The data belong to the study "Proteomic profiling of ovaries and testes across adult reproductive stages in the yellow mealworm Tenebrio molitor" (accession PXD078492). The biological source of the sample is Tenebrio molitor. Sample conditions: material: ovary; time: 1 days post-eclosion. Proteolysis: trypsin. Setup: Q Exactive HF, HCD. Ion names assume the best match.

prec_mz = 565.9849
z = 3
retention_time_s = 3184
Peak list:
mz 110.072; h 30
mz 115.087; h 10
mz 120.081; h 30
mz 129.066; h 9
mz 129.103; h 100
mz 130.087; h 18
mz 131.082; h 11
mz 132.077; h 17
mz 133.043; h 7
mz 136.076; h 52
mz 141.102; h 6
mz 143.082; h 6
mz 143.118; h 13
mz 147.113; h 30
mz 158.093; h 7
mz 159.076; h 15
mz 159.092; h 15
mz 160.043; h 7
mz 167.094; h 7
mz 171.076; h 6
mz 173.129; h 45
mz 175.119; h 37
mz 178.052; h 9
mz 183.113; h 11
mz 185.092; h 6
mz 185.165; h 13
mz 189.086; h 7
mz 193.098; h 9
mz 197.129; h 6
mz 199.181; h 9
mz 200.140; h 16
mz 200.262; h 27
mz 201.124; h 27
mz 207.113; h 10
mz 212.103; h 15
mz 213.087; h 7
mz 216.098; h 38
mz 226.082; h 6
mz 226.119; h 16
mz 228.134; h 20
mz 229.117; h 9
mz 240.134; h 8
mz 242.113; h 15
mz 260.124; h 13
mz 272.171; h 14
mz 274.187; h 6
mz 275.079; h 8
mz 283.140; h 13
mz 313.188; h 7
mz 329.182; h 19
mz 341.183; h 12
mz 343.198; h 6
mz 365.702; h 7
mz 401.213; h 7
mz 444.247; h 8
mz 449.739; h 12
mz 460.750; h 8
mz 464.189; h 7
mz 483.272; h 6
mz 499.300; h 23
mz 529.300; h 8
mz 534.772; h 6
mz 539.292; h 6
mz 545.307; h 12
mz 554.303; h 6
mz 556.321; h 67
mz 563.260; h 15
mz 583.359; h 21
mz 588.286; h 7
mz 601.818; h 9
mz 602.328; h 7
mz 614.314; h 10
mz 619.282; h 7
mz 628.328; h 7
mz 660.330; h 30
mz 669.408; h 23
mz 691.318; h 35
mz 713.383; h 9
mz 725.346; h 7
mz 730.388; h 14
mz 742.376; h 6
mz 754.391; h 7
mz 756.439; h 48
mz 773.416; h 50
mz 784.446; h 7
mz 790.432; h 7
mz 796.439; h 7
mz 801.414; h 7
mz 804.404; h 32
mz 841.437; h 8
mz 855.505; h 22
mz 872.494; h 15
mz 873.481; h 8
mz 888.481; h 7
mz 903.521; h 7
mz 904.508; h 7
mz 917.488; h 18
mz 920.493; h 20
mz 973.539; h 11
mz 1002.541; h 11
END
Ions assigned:
mz,ion
158.09,y1-NH3
175.12,y1
200.14,a2
228.13,b2
274.19,y2
283.14,GPQ internal
499.30,y4
539.29,y5-NH3
556.32,y5
614.31,b5
669.41,y6
713.38,b6
756.44,y7
790.43,y14-NH3++
841.44,b7
855.51,y8
What it could be:
#1 VQKEEVQVSLGPQVR - 0.99
Modifications: none
Calculated monoisotopic mass: 1694.9315 Da
Error: +0.8 ppm
Protein: 40S ribosomal protein S14 (GEV33_013379, A0A8J6H711)
Position in protein: 8-22
Taxon: Tenebrio molitor
Order not shown by the fragments: V1-Q2, K3-E5, P12-Q13